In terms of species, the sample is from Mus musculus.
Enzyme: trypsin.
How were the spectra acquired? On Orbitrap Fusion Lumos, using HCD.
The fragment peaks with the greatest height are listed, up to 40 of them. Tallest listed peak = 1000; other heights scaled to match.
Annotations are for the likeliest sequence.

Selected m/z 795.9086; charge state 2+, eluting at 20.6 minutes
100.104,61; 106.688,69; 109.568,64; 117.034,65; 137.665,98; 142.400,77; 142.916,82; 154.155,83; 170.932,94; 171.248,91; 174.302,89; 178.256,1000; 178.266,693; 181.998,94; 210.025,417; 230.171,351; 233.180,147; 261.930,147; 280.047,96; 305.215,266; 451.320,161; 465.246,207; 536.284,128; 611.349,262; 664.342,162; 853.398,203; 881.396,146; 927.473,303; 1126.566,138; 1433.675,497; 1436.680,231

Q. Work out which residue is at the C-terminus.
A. K, lysine.

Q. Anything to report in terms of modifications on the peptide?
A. Yes. To report: a TMTpro tag on the N-terminus, carbamidomethylation on C1, carbamidomethylation on C5, carbamidomethylation on C7 and a TMTpro tag on K8.

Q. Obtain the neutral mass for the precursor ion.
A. M = (m/z − 1.00728) × 2 = 1589.803 Da.

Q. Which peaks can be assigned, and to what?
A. 305.22 (intact tag), 451.32 (y1), 465.25 (b1), 536.28 (b2), 611.35 (y2), 664.34 (b3), 853.40 (a5), 881.40 (b5), 927.47 (y5), 1126.57 (y7)

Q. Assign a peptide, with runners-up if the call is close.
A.
  (+304.21)-C(+57.02)AQGC(+57.02)VC(+57.02)K(+304.21) (0.99)

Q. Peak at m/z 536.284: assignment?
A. Peak m/z 536.284 -> b2: the first 2 residues (CA), charge 1+.

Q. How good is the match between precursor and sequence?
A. m/z calculated: 795.9059. Resulting error: +3.3 ppm.